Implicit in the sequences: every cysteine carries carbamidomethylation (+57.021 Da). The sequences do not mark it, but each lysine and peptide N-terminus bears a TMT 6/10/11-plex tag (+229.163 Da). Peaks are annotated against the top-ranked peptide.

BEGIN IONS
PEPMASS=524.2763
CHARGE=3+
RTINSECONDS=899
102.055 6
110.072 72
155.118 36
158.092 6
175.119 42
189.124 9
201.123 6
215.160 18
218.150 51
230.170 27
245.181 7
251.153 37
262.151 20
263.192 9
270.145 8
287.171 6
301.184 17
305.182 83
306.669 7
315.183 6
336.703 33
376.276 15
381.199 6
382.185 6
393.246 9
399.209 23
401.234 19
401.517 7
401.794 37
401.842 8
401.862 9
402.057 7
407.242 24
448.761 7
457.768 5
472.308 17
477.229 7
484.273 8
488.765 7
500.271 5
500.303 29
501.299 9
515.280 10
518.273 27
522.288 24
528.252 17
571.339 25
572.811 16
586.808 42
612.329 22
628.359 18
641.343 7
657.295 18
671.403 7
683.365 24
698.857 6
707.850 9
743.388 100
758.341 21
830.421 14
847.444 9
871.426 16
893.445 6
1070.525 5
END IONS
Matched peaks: y1 = 175.119, y2 = 262.151, y3 = 399.209, y4 = 528.252, y5 = 657.295, y6 = 758.341, y7 = 871.426, y9 = 1070.525, b2 = 501.299, b2 2+ = 251.153, b3 2+ = 315.183, b5 2+ = 407.242, b6 2+ = 457.768, b7 2+ = 522.288, b8 2+ = 586.808, b10 2+ = 698.857, y1-NH3 = 158.092, y3-H2O = 381.199, y3-NH3 = 382.185, b2-NH3 = 484.273, b3-NH3 = 612.329, b3-NH3 2+ = 306.669, b4-NH3 = 683.365, b6-H2O 2+ = 448.761, p-H2O 3+ = 518.273, imm(E) = 102.055, imm(H) = 110.072, cleaved tag = 230.170
Possible identities:
- RDQALTEEHSR | 0.99
Modifications: only the fixed ones
Chemical formula: C61[13C]4H108N21[15N]O23
Share of listed intensity explained: 44%
Bonds covered: 9 of 10
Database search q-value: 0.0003
Protein's organism: Rattus norvegicus

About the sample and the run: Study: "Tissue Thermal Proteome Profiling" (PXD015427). This sample is of Rattus norvegicus origin. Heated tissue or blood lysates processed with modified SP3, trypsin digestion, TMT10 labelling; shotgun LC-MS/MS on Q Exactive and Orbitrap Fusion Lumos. The digest was prepared with trypsin. Ion dissociation was performed by HCD.